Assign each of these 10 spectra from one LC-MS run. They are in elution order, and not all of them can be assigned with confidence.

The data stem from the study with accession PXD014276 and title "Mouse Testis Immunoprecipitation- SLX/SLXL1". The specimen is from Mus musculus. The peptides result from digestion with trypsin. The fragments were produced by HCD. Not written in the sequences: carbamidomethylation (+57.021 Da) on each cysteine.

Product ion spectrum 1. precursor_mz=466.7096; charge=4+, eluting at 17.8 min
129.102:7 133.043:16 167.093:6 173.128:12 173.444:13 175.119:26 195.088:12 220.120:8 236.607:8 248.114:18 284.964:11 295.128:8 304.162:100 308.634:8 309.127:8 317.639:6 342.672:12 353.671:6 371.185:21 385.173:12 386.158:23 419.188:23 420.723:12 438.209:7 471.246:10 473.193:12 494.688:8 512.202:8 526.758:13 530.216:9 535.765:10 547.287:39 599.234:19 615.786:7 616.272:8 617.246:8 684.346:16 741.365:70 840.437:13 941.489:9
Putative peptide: QHHSGSCETVGHKDER (very strong)
Matched intensity: 83%
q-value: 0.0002
Assignments: 133.04: imm. C(cam), 167.09: internal-GH-CO, 175.12: y1, 195.09: internal-GH, 236.61: b4-H2O^2+, 248.11: b2-H2O, 304.16: y2, 308.63: b6-H2O^2+, 309.13: b6-NH3^2+, 317.64: b6^2+, 342.67: y5^2+, 371.19: y6^2+, 385.17: b3-H2O, 386.16: b3-NH3, 419.19: y3, 420.72: y7^2+, 438.21: internal-GHKD, 471.25: y8^2+, 473.19: b4-NH3, 526.76: y9-H2O^2+, 530.22: b5-NH3, 535.77: y9^2+, 547.29: y4, 615.79: y10^2+, 617.25: b6-NH3, 684.35: y5, 741.37: y6, 840.44: y7, 941.49: y8

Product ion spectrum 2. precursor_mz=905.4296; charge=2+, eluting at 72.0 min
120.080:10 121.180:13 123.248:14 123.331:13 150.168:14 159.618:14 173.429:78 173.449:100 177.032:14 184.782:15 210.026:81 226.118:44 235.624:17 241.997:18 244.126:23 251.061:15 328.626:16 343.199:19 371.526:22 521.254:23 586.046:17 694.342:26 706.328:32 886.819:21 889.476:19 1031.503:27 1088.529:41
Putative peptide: GSVVYSEGPIDGQTTGDK (strong)
Matched intensity: 28%
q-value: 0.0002
Assignments: 226.12: b3-H2O, 244.13: b3, 343.20: b4, 521.25: y5, 706.33: y7, 1031.50: y10, 1088.53: y11

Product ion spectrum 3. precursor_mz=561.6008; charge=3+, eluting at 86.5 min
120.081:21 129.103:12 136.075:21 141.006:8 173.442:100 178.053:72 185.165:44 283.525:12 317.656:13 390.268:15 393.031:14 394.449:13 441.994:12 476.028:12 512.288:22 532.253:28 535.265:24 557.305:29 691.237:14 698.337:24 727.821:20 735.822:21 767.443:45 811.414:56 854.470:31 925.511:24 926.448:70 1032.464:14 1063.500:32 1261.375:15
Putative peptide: IVEDYHDLYTMQR (very strong)
Matched intensity: 38%
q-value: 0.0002
Assignments: 136.08: imm. Y, 185.17: a2, 532.25: y8^2+, 535.27: y4, 698.34: y5, 735.82: y11^2+, 811.41: y6, 926.45: y7, 1063.50: y8
Likely interfering peptide: VPASPLPGLDR, charge 2, m/z 561.32; its peaks: 557.31: y5, 767.44: y7, 854.47: y8, 925.51: y9

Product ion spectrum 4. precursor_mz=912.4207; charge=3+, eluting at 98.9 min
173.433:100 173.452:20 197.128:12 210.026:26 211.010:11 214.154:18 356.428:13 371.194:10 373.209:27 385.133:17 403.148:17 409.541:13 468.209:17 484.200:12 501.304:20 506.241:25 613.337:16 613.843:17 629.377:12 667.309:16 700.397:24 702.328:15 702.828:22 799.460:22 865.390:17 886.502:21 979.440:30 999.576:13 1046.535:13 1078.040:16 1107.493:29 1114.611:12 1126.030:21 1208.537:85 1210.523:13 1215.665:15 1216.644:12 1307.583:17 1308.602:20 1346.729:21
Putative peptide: [-17.0265]-QLEDPDGSFSNAEM[+15.9949]TDLSVAQKPEK (strong)
Matched intensity: 19%
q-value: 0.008
Assignments: 197.13: a2, 373.21: y3, 501.30: y4, 700.40: y6, 799.46: y7, 886.50: y8, 999.58: y9, 1114.61: y10, 1215.67: y11

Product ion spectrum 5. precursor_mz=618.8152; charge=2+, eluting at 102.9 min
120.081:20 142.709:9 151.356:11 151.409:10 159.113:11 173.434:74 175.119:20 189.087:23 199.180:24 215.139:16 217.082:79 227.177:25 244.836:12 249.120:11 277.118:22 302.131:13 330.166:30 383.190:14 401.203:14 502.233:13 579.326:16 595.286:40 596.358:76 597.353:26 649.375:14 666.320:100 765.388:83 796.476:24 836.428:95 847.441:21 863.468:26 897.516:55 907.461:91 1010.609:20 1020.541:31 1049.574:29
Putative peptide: SELAAVASEFGR (very strong)
Matched intensity: 55%
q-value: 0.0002
Assignments: 120.08: imm. F, 175.12: y1, 189.09: a2, 217.08: b2, 277.12: internal-EF, 330.17: b3, 383.19: b4-H2O, 401.20: b4, 595.29: y5, 666.32: y6, 765.39: y7, 836.43: y8, 907.46: y9, 1020.54: y10

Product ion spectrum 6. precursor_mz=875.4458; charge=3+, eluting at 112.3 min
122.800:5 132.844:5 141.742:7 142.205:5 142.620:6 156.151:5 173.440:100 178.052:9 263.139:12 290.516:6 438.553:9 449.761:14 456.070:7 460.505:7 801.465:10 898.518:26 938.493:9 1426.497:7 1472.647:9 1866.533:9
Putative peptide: LEAGGPYKPWSENPEAPPVFPSVR (weak)
Assignments: 449.76: y8^2+, 801.47: y7, 898.52: y8

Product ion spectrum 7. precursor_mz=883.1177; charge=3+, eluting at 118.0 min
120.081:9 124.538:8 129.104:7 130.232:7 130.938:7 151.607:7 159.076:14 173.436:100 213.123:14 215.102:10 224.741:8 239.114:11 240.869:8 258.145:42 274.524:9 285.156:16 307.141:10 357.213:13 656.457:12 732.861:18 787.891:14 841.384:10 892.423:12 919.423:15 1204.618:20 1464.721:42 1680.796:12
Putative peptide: SAVVDVGLNISQPQSFLDKENVCK (strong)
Matched intensity: 43%
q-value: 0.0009
Assignments: 120.08: imm. F, 129.10: y1-H2O, 159.08: b2, 258.15: b3, 285.16: internal-GLN, 307.14: y2, 357.21: b4, 732.86: y12^2+, 787.89: y13-H2O^2+, 892.42: y7, 1464.72: y12

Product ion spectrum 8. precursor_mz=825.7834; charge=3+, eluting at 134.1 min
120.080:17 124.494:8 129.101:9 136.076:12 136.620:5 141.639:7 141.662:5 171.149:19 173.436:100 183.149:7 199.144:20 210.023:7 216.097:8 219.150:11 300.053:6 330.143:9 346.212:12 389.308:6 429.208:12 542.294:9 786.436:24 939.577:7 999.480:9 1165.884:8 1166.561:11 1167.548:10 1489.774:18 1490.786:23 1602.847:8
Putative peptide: VVFVSQNVLPLLGYCPEDIKGK (strong)
Matched intensity: 48%
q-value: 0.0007
Assignments: 120.08: imm. F, 129.10: y1-H2O, 136.08: imm. Y, 171.15: a2, 199.14: b2, 330.14: internal-SQN, 346.21: b3, 429.21: internal-VSQN, 786.44: y7, 1166.56: y10, 1489.77: y13, 1490.79: y13 M+1, 1602.85: y14

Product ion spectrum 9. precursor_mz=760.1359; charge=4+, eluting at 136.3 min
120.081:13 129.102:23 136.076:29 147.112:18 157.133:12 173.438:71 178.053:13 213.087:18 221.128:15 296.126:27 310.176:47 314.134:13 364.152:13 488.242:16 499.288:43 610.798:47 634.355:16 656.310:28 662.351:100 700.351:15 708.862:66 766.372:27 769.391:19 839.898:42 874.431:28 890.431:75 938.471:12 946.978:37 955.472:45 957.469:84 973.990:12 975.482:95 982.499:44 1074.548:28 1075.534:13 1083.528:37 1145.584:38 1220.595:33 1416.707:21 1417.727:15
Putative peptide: KAEAVYPDTVALTFDPVHQWLSCVYK (very strong)
Matched intensity: 88%
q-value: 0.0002
Assignments: 120.08: imm. F, 129.10: y1-H2O, 136.08: imm. Y, 147.11: y1, 213.09: internal-PD, 296.13: internal-PDT-H2O, 310.18: y2, 314.13: internal-PDT, 364.15: internal-TFD, 488.24: b9^2+, 499.29: b5, 610.80: y9^2+, 634.36: a6, 656.31: y5, 662.35: b6, 700.35: y11-NH3^2+, 708.86: y11^2+, 766.37: y12^2+, 769.39: y6, 839.90: y13^2+, 874.43: b8, 890.43: y14^2+, 946.98: y15^2+, 955.47: y7, 957.47: b9-H2O, 975.48: b9, 982.50: y16^2+, 1074.55: b10, 1083.53: y8, 1145.58: b11, 1220.60: y9, 1416.71: y11

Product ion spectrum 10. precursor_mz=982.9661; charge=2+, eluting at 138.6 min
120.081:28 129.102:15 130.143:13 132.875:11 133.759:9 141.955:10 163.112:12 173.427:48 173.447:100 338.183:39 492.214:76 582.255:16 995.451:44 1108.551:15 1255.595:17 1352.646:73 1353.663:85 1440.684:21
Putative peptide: EEGPLSPFLGQLDEDYR (strong)
Matched intensity: 34%
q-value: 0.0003
Assignments: 120.08: imm. F, 338.18: y2, 582.26: y4, 995.45: y8, 1255.60: y10, 1352.65: y11